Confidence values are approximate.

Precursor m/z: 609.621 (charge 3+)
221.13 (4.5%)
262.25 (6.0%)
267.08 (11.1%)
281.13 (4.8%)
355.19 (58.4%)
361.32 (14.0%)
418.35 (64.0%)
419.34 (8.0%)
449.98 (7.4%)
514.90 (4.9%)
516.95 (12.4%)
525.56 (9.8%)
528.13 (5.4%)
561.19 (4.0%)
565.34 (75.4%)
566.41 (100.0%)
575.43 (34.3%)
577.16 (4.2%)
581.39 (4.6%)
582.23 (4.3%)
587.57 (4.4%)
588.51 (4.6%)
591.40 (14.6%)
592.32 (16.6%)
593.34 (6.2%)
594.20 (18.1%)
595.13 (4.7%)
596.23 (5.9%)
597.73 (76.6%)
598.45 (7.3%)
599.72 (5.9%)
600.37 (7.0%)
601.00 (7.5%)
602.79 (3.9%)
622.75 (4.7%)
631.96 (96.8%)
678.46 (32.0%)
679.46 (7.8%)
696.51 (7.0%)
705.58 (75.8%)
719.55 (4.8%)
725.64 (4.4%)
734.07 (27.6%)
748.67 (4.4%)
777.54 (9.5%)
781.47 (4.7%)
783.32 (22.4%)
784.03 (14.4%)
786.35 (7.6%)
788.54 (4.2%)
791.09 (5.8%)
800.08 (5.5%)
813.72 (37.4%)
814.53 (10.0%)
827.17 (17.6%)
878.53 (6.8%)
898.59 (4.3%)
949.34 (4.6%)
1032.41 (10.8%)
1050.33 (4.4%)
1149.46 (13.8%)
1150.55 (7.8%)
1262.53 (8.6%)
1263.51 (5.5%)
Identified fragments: y2 (262.25); y3 (361.32); y4 (418.35); y5 (565.34); y6 (678.46); y7 (777.54); y8 (878.53); y10++ (602.79); b6 (786.35); b7 (949.34); b8 (1050.33); b8++ (525.56); b9 (1149.46); b9++ (575.43); b10 (1262.53); b10++ (631.96); b11++ (705.58); b12++ (734.07); b13++ (783.32); b14++ (827.17); b8-H2O (1032.41); b8-H2O++ (516.95); b9-H2O++ (566.41); b11-H2O++ (696.51); a2 (221.13); y4 isotope (419.34); y6 isotope (679.46); b9 isotope (1150.55); b10 isotope (1263.51)
Interpretation: M(ox)TEMNYYTVLFGVSR - possible, 60% or MTEM(ox)NYYTVLFGVSR - possible, 40%
Too few site-determining ions to place the modification firmly.
Observed mass: 1825.841 Da

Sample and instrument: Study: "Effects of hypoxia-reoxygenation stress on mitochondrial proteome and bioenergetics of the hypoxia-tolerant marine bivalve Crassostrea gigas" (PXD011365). The sample was taken from Magallana gigas. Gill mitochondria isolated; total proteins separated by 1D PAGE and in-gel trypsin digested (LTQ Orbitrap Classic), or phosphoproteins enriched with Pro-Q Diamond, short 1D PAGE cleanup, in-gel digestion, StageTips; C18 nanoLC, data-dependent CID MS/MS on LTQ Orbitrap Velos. Experimental condition: material: gill mitochondria; extract: phosphoprotein-enriched mitochondrial proteins. Enzyme: trypsin. MS2 resolution: low (0.5 m/z tolerance).